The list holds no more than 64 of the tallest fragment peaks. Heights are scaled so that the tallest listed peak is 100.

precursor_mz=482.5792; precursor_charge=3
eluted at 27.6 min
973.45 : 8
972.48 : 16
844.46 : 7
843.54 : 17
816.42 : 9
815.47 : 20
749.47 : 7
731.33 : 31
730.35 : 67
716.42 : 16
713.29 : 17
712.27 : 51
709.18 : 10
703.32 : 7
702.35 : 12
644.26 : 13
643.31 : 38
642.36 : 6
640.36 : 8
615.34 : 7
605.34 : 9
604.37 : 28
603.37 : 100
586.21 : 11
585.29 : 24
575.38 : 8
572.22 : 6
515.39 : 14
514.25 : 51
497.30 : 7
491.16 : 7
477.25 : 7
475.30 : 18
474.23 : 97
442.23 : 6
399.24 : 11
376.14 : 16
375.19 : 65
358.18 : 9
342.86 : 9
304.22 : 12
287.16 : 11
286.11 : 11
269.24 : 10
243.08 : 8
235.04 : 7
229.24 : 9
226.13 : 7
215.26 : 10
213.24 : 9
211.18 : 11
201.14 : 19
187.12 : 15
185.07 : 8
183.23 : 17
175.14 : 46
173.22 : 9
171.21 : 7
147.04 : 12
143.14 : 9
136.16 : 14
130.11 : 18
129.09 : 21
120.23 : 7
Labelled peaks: y_1 = 175.14, y_2 = 304.22, y_3 = 375.19, y_4 = 474.23, y_5 = 603.37, y_6 = 716.42, b_2 = 286.11, b_3 = 399.24, b_4 = 514.25, b_5 = 643.31, b_6 = 730.35, b_7 = 843.54, b_8 = 972.48, y_2-17 = 287.16, y_3-17 = 358.18, y_5-18 = 585.29, b_4-17 = 497.30, a_1 = 129.09, a_5 = 615.34, y_3 isotope = 376.14, y_4 isotope = 475.30, b_4 isotope = 515.39, y_5-18 isotope = 586.21, y_5 isotope = 604.37, b_5 isotope = 644.26, b_6 isotope = 731.33, b_7 isotope = 844.46, b_8 isotope = 973.45
Best match: RELDESLQ[+0.9840]VAER - secure, 99%
Precursor error: -0.0 ppm; Cleavages seen: 10 of 11; Organism: Homo sapiens; Measured neutral mass: 1444.716 Da

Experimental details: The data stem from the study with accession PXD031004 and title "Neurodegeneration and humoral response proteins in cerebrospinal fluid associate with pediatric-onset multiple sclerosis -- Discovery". The sample was obtained from Homo sapiens. The sample: material: cerebrospinal fluid; time: first demyelinating attack. Proteins were digested with trypsin. Instrument used: Orbitrap Fusion. MS2 resolution: low (0.5 m/z tolerance).